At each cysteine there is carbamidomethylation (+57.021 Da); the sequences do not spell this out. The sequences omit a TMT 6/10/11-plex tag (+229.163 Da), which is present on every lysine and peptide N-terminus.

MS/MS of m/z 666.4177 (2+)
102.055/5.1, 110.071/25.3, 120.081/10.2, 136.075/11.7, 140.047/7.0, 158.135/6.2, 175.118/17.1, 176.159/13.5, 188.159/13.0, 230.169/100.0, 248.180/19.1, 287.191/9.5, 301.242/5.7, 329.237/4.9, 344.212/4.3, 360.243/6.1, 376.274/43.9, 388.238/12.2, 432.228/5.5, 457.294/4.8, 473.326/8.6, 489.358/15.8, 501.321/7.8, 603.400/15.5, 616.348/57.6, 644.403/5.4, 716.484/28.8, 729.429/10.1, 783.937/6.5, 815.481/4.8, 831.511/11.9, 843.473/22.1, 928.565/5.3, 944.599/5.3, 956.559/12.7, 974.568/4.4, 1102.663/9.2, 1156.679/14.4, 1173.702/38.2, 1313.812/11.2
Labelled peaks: y1 (376.274); y2 (489.358); y3 (603.400); y4 (716.484); y5 (831.511); y6 (944.599); b1 (287.191); b2 (388.238); b3 (501.321); b4 (616.348); b5 (729.429); b6 (843.473); b7 (956.559); a2 (360.243); a3 (473.326); a6 (815.481); a7 (928.565); tag ion (230.169)
Peptide call: GTLDLNLK, probability 0.99
Calculated monoisotopic mass: 1330.8226 Da; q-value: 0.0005; Protein: Cilia- and flagella-associated protein 58 central coiled coil domain-containing protein (NEMVEDRAFT_v1g158054, A7RFV9); Order not shown by the fragments: none

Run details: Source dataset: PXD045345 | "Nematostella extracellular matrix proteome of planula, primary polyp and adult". Origin (species): Nematostella vectensis. The sample: material: decellularized mesoglea (extracellular matrix). Peptides were produced with trypsin as the protease. Mass spectrometer: Q Exactive.